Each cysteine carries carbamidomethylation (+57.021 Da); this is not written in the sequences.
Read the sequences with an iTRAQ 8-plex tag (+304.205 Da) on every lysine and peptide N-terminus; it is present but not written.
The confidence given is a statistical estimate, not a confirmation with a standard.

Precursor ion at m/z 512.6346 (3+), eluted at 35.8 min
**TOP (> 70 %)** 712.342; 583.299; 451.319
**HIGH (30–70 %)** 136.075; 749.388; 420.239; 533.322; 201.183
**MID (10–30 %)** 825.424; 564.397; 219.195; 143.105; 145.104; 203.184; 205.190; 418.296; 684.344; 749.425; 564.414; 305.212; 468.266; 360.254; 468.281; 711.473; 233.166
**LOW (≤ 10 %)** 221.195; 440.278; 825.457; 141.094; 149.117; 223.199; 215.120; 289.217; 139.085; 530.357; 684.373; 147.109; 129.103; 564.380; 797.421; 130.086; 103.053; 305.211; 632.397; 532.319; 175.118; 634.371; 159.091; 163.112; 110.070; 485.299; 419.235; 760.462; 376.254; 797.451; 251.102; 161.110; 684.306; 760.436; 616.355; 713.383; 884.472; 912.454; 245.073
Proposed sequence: YDEIFLK, probability 0.99
PTMs: only the fixed ones; Intensity explained: 42%; Backbone bonds with an ion: 6 of 6; Protein: Epidermal growth factor receptor pathway substrate 15 (EPS15, A0ABI7Z131); Residues: 265-271; Protein's organism: Felis catus; Precursor neutral mass: 1534.882 Da
Peaks accounted for:
ion	m/z
y1	451.319
y2	564.397
y3	711.473
b1	468.281
b2	583.299
b3	712.342
b4	825.424
a1	440.278
a3	684.344
DE internal	245.073
Imm-Y	136.075
intact tag	305.211

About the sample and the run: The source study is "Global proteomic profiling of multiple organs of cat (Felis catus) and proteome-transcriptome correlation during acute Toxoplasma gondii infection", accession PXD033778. This one is from Felis catus. Sample details: time: 7 days post-infection. Digestion was done with trypsin. MS instrument: TripleTOF 5600.